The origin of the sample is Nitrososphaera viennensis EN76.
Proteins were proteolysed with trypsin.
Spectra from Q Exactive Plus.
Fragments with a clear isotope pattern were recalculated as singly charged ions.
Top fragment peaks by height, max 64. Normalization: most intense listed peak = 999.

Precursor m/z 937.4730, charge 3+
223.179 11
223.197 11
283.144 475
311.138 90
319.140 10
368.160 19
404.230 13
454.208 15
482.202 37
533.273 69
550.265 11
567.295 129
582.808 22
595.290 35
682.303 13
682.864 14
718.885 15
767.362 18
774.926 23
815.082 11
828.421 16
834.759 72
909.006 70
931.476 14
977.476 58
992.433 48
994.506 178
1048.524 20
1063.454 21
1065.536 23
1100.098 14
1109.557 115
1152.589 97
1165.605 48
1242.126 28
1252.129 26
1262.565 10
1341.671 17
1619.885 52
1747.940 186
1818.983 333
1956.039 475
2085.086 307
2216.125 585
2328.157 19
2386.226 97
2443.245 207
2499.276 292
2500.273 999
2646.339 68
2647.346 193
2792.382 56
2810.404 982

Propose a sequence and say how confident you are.
YFGGGIMEHAQALASIVAPTTNSYRR
Match confidence: 0.99

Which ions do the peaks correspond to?
994.506	y8
1065.536	y9
533.273	y9++
582.808	y10++
682.864	y12++
774.926	y14++
1619.885	y15
1747.940	y16
1818.983	y17
1956.039	y18
2085.086	y19
2216.125	y20
2386.226	y22
2443.245	y23
815.082	y23+++
2500.273	y24
2647.346	y25
311.138	b2
368.160	b3
482.202	b5
595.290	b6
992.433	b9
1063.454	b10
1262.565	b12
767.362	b15++
977.476	y8-NH3
1048.524	y9-NH3
1242.126	y24-NH3++
283.144	a2
454.208	a5
567.295	a6
931.476	precursor-H2O+++
2810.404	precursor
319.140	int. FGGG